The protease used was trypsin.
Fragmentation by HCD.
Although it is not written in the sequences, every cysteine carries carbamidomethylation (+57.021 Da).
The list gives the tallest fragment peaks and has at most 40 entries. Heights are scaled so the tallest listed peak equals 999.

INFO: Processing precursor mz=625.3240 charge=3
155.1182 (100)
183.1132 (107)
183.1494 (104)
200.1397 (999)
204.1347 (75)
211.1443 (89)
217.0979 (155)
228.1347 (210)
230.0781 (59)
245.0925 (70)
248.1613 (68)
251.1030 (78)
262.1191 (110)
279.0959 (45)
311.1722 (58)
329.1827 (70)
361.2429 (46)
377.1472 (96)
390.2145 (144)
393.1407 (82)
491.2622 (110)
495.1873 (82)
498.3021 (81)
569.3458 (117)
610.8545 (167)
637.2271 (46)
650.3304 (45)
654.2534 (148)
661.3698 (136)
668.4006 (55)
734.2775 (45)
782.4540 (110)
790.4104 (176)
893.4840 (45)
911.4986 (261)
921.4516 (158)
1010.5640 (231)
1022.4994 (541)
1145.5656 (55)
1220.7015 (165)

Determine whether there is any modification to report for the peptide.
Modifications to report: none.

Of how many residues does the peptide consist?
It contains 16 residues.

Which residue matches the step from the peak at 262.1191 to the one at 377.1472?
Gap 115.0281: aspartate (D), residue mass 115.0269.

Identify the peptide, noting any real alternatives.
FNDYNPLVENVAHITK
Estimated probability: 99%
Other contenders: none

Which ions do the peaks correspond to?
y2 = 248.1613 | y3 = 361.2429 | y4 = 498.3021 | y5 = 569.3458 | y7 = 782.4540 | y8 = 911.4986 | y9 = 1010.5640 | y11 = 1220.7015 | y11++ = 610.8545 | b2 = 262.1191 | b3 = 377.1472 | b5 = 654.2534 | y8-H2O = 893.4840 | b2-NH3 = 245.0925 | b5-NH3 = 637.2271 | b6-NH3 = 734.2775 | int(NDY) = 393.1407
Likely co-fragmented peptide: NITMEGLTWGK (2+), giving y2 = 204.1347 | b2 = 228.1347 | b3 = 329.1827 | y3 = 390.2145 | y4 = 491.2622 | y6 = 661.3698 | y7 = 790.4104 | y8 = 921.4516 | y9 = 1022.4994